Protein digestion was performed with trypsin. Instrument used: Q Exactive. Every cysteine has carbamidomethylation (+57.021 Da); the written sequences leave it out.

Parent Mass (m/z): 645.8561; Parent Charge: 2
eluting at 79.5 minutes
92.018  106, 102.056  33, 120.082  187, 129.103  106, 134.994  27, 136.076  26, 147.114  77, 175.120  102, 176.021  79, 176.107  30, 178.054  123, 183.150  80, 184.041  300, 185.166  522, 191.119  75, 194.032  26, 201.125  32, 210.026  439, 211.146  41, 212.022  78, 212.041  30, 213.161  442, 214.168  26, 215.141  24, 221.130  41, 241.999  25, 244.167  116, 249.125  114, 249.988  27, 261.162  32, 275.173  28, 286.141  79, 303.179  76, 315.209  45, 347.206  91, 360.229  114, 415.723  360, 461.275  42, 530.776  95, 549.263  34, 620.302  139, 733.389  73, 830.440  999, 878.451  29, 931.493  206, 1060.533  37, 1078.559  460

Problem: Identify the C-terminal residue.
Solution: The residue is arginine (R).

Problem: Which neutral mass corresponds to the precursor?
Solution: Using (m/z − 1.00728) × 2, the mass is 1289.698 Da.

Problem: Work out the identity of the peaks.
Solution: 175.12 = y1, 347.21 = y3, 549.26 = y5, 620.30 = y6, 733.39 = y7, 830.44 = y8, 415.72 = y8^2, 931.49 = y9, 1078.56 = y10, 213.16 = b2, 360.23 = b3, 461.28 = b4, 1060.53 = y10-H2O, 530.78 = y10-H2O^2, 185.17 = a2, 183.15 = internal-PI-CO, 211.15 = internal-PI, 221.13 = internal-FT-CO, 249.13 = internal-FT, 261.16 = internal-IF, 120.08 = immonium F

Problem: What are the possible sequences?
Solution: VIFTPIASDATR (0.99)

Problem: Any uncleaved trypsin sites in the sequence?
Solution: It has none.